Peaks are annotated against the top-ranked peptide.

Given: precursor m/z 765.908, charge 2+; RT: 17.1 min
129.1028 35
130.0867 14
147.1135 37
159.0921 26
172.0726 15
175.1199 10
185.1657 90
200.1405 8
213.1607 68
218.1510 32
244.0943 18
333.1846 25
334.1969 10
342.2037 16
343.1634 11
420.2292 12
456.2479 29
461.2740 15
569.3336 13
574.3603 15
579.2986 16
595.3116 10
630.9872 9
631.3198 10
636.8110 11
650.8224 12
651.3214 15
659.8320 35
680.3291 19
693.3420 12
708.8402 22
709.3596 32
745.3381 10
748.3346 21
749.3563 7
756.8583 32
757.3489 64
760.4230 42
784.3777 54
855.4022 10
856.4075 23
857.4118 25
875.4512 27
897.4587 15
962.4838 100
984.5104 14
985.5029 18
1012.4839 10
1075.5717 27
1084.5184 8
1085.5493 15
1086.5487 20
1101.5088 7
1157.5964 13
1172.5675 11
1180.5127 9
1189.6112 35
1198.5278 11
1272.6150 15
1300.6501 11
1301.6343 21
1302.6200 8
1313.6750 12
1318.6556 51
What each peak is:
147.1135 → y(1)
218.1510 → y(2)
461.2740 → y(4)
574.3603 → y(5)
760.4230 → y(7)
875.4512 → y(8)
962.4838 → y(9)
1075.5717 → y(10)
1189.6112 → y(11)
595.3116 → y(11)++
1318.6556 → y(12)
659.8320 → y(12)++
709.3596 → y(13)++
213.1607 → b(2)
342.2037 → b(3)
456.2479 → b(4)
569.3336 → b(5)
1313.6750 → b(12)
129.1028 → y(1)-H2O
130.0867 → y(1)-NH3
200.1405 → y(2)-H2O
1300.6501 → y(12)-H2O
1301.6343 → y(12)-NH3
650.8224 → y(12)-H2O++
651.3214 → y(12)-NH3++
185.1657 → a(2)
244.0943 → internal-EN
343.1634 → internal-VEN
Candidate peptides: {"IVENLSDGELKDAK": "99%"}
Molecular formula: C65H111N17O25
Share of listed intensity explained: 57%
Backbone bonds with an ion: 11 of 13
Source protein: Formylmethanofuran dehydrogenase, subunit A (fmdA, Q6LZW4)
Measured neutral mass: 1529.801 Da

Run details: The study's record names Nitratidesulfovibrio vulgaris str. Hildenborough and Methanococcus maripaludis S2. The sample: material: whole cells; medium: CCMA medium, anaerobic, 37 °C; time: stationary phase. The digest was prepared with trypsin. Note that the data were acquired on Orbitrap Exploris 480 with HCD fragmentation.